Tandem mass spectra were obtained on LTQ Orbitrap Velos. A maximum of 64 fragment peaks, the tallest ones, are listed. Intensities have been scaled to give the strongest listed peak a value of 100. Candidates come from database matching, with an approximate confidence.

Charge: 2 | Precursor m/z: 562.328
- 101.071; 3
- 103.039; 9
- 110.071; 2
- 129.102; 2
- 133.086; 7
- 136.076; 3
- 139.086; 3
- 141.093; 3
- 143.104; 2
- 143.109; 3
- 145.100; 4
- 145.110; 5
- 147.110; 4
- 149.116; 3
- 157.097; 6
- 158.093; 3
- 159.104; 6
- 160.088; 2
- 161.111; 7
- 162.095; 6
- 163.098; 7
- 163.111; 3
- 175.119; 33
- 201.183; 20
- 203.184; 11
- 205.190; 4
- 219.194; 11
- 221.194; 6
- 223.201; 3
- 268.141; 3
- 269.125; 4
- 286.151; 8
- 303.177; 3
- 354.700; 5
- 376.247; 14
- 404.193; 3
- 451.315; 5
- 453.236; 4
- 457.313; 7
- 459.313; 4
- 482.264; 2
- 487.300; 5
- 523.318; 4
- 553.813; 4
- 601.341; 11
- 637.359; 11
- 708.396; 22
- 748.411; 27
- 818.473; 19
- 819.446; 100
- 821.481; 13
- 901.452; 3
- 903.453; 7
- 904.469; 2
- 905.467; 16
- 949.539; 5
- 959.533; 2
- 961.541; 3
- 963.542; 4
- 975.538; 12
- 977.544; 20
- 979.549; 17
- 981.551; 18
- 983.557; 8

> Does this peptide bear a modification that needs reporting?
Yes. Present: an iTRAQ 8-plex tag on the N-terminus.

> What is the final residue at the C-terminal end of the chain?
Arginine, R.

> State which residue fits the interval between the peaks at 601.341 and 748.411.
The two peaks differ by 147.070; this matches phenylalanine (F), residue mass 147.068.

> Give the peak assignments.
101.07 = Imm-Q, 158.09 = y1-NH3, 175.12 = y1, 286.15 = y2-NH3, 303.18 = y2, 376.25 = b1, 487.30 = y4, 523.32 = b2, 553.81 = precursor-NH3++, 601.34 = y5, 637.36 = b3, 708.40 = b4, 748.41 = y6, 821.48 = b5, 949.54 = b6

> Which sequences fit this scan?
[+304.2054]-AFNAIQR
Est. probability: 99%